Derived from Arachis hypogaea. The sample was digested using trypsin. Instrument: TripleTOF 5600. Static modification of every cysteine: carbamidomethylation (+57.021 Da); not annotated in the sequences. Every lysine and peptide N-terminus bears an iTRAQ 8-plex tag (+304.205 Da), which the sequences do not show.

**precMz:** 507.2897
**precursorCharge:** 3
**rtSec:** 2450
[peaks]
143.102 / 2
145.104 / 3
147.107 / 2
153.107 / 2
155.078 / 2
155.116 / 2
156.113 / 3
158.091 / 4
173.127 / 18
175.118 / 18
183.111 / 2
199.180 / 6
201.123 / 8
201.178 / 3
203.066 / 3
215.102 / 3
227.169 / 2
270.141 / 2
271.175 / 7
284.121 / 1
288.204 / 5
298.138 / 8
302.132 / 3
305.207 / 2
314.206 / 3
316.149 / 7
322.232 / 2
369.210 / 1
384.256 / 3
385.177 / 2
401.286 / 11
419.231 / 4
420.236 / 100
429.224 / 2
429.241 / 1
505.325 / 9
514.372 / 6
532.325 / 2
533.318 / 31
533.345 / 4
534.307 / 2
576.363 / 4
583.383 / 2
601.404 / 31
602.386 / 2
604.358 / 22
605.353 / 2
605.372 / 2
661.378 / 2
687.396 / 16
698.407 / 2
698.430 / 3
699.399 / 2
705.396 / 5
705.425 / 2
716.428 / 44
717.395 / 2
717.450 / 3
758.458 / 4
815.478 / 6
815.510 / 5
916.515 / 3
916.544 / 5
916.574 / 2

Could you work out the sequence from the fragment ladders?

The neutral mass is 1518.847 Da for the 3+ precursor at m/z 507.2897.

y ions: C-terminus first, starting mass water plus a proton (19.018):
y1 175.118: +156.100 = R
y2 288.204: +113.086 = L/I
y3 401.286: +113.082 = L/I
y4 514.372: +113.086 = L/I
y5 601.404: +87.032 = S
y6 716.428: +115.024 = D
y7 815.510: +99.082 = V
y8 916.544: +101.034 = T
End of the y ladder to MH+: 603.31 = an open gap

Reading from the N-terminal end, the b series starts at a proton (1.007):
b1 420.236: +419.229 = D with the terminal +304.21
b2 533.318: +113.082 = L/I
b3 604.358: +71.040 = A
b4 705.396: +101.038 = T

The matching sequence is DLATVDSILLR, which has a calculated mass of 1518.892 Da. The steps do not tell L from I, so the letters chosen there are not shown by the ladders.

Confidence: 0.99
Fragment annotation:
y1-NH3 158.091
int TV-CO 173.127
y1 175.118
int TV-H2O 183.111
int TV 201.123
int DS 203.066
int VD 215.102
y2-NH3 271.175
int VDS-H2O 284.121
y2 288.204
int TVD-H2O 298.138
int VDS 302.132
int SIL 314.206
int TVD 316.149
y3-NH3 384.256
y3 401.286
b1 420.236
a2 505.325
y4 514.372
b2 533.318
a3 576.363
y5-H2O 583.383
y5 601.404
b3 604.358
b4-H2O 687.396
y6-H2O 698.430
y6-NH3 699.399
b4 705.396
y6 716.428
y7 815.510
y8 916.544